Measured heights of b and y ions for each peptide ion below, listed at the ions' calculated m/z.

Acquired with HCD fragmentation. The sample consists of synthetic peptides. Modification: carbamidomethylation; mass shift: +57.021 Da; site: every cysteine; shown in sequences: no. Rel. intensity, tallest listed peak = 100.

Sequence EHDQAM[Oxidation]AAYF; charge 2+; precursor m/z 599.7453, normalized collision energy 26
166.086 → 25 y1
329.150 → 51 y2
364.637 → 10 b6++
400.156 → 38 b7++
435.674 → 29 b8++
471.224 → 1 y4
510.194 → 2 b4
517.206 → 5 b9++
581.231 → 5 b5
728.267 → 11 b6
799.304 → 26 b7
870.341 → 100 b8
1033.404 → 25 b9

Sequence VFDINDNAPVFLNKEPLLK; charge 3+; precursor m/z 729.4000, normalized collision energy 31
147.113 → 18 y1
187.144 → 1 y3++
247.144 → 47 b2
260.197 → 17 y2
362.171 → 100 b3
373.281 → 2 y3
421.261 → 3 y7++
470.334 → 51 y4
475.255 → 3 b4
477.803 → 3 y8++
551.337 → 8 y9++
589.298 → 2 b5
599.376 → 10 y5
649.398 → 54 y11++
684.916 → 18 y12++
704.325 → 2 b6
727.471 → 9 y6
741.938 → 22 y13++
799.451 → 28 y14++
818.368 → 1 b7
841.514 → 21 y7
856.473 → 68 y15++
889.405 → 3 b8
913.015 → 22 y16++
954.598 → 15 y8
970.528 → 51 y17++
986.458 → 3 b9
1044.062 → 11 y18++
1101.667 → 20 y9
1200.735 → 5 y10
1297.788 → 57 y11
1368.825 → 6 y12
1482.868 → 2 y13
1597.895 → 1 y14

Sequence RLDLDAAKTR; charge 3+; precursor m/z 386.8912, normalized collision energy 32
175.119 → 29 y1
202.634 → 5 y3++
238.153 → 18 y4++
270.192 → 7 b2
273.672 → 23 y5++
276.167 → 41 y2
331.185 → 6 y6++
378.206 → 2 b7++
385.219 → 93 b3
387.727 → 2 y7++
404.262 → 66 y3
475.299 → 57 y4
498.303 → 36 b4
546.336 → 31 y5
613.330 → 100 b5
661.363 → 19 y6
684.367 → 24 b6
755.405 → 5 b7

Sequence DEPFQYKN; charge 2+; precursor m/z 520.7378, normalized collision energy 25
133.061 → 6 y1
245.077 → 21 b2
261.156 → 3 y2
342.130 → 1 b3
398.703 → 100 y6++
424.219 → 5 y3
552.278 → 5 y4
699.346 → 6 y5
780.320 → 2 b6
796.399 → 45 y6

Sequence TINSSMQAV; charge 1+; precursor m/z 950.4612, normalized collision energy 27
215.139 → 12 b2
317.182 → 48 y3
329.182 → 39 b3
416.214 → 32 b4
448.222 → 36 y4
503.246 → 40 b5
622.286 → 17 y6
634.286 → 28 b6
736.329 → 33 y7
762.345 → 69 b7
833.382 → 100 b8

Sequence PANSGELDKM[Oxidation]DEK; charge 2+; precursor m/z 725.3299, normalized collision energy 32
147.113 → 28 y1
169.097 → 94 b2
276.155 → 100 y2
283.140 → 91 b3
370.172 → 35 b4
391.182 → 18 y3
427.194 → 6 b5
538.218 → 38 y4
540.747 → 6 y9++
556.236 → 30 b6
584.264 → 20 y10++
587.756 → 13 b11++
641.285 → 98 y11++
652.277 → 24 b12++
666.313 → 62 y5
669.320 → 18 b7
676.804 → 72 y12++
781.340 → 39 y6
784.347 → 45 b8
894.424 → 43 y7
912.442 → 21 b9
1023.466 → 24 y8
1080.488 → 67 y9
1167.520 → 48 y10
1174.505 → 45 b11
1281.563 → 54 y11
1303.547 → 14 b12
1352.600 → 14 y12

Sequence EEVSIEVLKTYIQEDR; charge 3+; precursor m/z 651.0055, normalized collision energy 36
175.119 → 26 y1
259.092 → 24 b2
290.146 → 14 y2
358.161 → 2 b3
419.188 → 7 y3
526.772 → 12 y8++
547.247 → 21 y4
583.314 → 11 y9++
632.848 → 7 y10++
660.331 → 22 y5
697.370 → 16 y11++
753.912 → 2 y12++
797.428 → 13 y13++
823.394 → 39 y6
846.962 → 6 y14++
924.442 → 100 y7
1052.537 → 49 y8
1165.621 → 31 y9
1264.690 → 9 y10
1393.732 → 8 y11

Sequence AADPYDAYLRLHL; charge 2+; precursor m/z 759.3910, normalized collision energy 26
143.081 → 5 b2
258.108 → 11 b3
269.161 → 12 y2
355.161 → 2 b4
382.245 → 5 y3
518.225 → 2 b5
538.346 → 9 y4
582.314 → 2 y9++
625.314 → 1 b11++
630.840 → 100 y10++
633.251 → 6 b6
651.430 → 7 y5
688.354 → 24 y11++
693.844 → 15 b12++
814.493 → 10 y6
867.352 → 3 b8
885.531 → 14 y7
1000.557 → 12 y8
1136.537 → 3 b10
1163.621 → 5 y9
1249.621 → 6 b11
1260.674 → 8 y10
1375.700 → 1 y11

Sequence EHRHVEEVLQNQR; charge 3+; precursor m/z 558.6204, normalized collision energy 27
175.119 → 6 y1
267.109 → 6 b2
273.143 → 4 y4++
280.638 → 6 b4++
303.178 → 6 y2
329.685 → 14 y5++
330.172 → 19 b5++
379.219 → 4 y6++
394.694 → 35 b6++
417.220 → 34 y3
423.210 → 3 b3
443.741 → 2 y7++
459.215 → 75 b7++
508.749 → 86 b8++
545.279 → 100 y4
557.796 → 3 y9++
560.269 → 22 b4
565.291 → 30 b9++
626.326 → 5 y10++
629.320 → 12 b10++
658.363 → 95 y5
686.342 → 4 b11++
704.376 → 21 y11++
750.371 → 2 b12++
757.432 → 27 y6
772.906 → 3 y12++
788.380 → 5 b6
886.474 → 32 y7
917.422 → 9 b7
1015.517 → 21 y8
1016.491 → 18 b8
1114.585 → 1 y9
1129.575 → 1 b9